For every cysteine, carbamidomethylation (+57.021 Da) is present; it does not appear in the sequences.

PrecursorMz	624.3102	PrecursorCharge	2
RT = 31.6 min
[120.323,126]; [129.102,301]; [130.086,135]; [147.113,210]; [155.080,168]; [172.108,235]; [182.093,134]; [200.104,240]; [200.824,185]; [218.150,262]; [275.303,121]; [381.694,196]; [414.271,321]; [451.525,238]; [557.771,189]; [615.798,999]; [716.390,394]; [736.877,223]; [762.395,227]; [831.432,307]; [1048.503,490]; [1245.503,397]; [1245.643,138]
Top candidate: QASMNTSNPVAK
Confidence: 90%
Alternative assignments: n/a
Precursor mass error: +6.6 ppm
Intensity explained: 60%
Bonds covered: 5 of 11
Measured neutral mass: 1246.606 Da
Marked peaks:
147.113,y1+
218.150,y2+
414.271,y4+
716.390,y7+
1048.503,y10+
200.104,b2+
129.102,y1-H2O+
130.086,y1-NH3+
182.093,b2-H2O+
172.108,a2+
615.798,prec-NH3++

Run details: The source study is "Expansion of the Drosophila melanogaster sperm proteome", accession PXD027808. The sample material stems from Drosophila melanogaster. Experimental condition: strain: w1118; material: sperm from seminal vesicles; time: 7 days old; medium: cornmeal medium. Digestion of the proteins employed trypsin. The instrument in this experiment was Q Exactive.